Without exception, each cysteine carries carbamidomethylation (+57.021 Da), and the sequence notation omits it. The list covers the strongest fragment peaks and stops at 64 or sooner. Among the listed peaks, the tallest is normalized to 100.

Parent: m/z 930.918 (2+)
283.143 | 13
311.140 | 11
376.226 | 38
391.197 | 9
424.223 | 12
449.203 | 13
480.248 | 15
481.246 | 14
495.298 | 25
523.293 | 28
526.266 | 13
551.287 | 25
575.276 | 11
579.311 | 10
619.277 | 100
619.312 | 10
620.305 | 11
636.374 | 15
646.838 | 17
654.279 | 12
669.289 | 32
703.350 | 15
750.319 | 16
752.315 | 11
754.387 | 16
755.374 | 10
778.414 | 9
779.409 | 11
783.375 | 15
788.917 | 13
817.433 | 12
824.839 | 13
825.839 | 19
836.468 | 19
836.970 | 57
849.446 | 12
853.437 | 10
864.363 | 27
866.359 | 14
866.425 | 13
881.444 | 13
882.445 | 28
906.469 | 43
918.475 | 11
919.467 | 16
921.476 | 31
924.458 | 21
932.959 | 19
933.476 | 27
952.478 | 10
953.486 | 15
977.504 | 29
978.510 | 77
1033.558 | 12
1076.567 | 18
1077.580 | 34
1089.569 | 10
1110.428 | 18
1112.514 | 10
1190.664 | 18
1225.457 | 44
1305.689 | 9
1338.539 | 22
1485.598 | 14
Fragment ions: y5+ at 619.28, y10+ at 1225.46, b3+ at 376.23, b4+ at 523.29, y7+ at 864.36, a4+ at 495.30, y11+ at 1338.54, y9+ at 1110.43, y6+ at 750.32, b5+ at 636.37, y12+ at 1485.60, y13++ at 824.84, b7+ at 866.43, int(YFI) at 424.22
Peptide candidates:
1) LVYFIDDMNMPEMDK [99%]
Mods: none
Calculated mass: 1859.8144 Da
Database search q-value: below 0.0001
Neutral mass: 1859.821 Da
Stretches of unproven order: L1-V2, P11-K15
Probable second peptide in the scan: YGLGYDLVAGANIAGFEK, 2+, precursor 929.46. Ions: b4+ at 391.20, y4+ at 480.25, y5+ at 551.29, b6+ at 669.29, y7+ at 778.41, y8+ at 849.45, b8+ at 881.44, y9+ at 906.47, b9+ at 952.48, y10+ at 977.50

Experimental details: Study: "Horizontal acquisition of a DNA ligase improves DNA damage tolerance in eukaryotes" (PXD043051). Sample from Adineta vaga. Experimental condition: material: whole animal soluble protein extract. Protease for the digest: trypsin. Acquisition was done on timsTOF Pro.